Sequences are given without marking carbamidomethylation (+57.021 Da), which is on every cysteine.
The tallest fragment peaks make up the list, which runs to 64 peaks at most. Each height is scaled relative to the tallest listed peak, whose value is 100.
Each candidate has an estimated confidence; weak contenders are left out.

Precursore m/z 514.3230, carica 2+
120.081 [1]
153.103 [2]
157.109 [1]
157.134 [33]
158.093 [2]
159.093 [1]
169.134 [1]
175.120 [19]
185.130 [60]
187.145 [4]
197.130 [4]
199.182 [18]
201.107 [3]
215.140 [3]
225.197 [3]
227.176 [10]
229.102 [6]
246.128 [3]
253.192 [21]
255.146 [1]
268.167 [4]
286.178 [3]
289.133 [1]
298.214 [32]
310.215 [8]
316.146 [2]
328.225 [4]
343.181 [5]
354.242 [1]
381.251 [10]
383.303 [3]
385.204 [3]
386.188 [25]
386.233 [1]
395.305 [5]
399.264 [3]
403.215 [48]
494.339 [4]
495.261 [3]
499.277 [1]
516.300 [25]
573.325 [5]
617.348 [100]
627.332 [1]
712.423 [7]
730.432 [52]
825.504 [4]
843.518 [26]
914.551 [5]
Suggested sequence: LALLTIPMR, very high
Modified residues: none
Formula: C47H86N12O11S
Theoretical neutral mass: 1026.6260 Da
Precursor mass error: +5.3 ppm
Bond coverage: 7 of 8
Protein: Cell cycle checkpoint protein RAD17 (RAD17, O75943)
Taxon: Homo sapiens
Observed mass: 1026.631 Da
Order taken from the database: P7-M8
Fragment matches: y1 = 175.12, y3 = 403.22, y4 = 516.30, y5 = 617.35, y6 = 730.43, y7 = 843.52, y8 = 914.55, b2 = 185.13, b3 = 298.21, y1-H2O = 157.11, y1-NH3 = 158.09, y2-NH3 = 289.13, y3-H2O = 385.20, y3-NH3 = 386.19, y4-NH3 = 499.28, y6-H2O = 712.42, y7-H2O = 825.50, b5-H2O = 494.34, a2 = 157.13, LT-CO internal = 187.15, LT-H2O internal = 197.13, LL-CO internal = 199.18, PM-CO internal = 201.11, LT internal = 215.14, LL internal = 227.18, PM internal = 229.10, LLT-H2O internal = 310.22, LLT internal = 328.23, ALLT internal = 399.26

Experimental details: The sample was sourced from Homo sapiens. For these spectra the fragmentation method was HCD.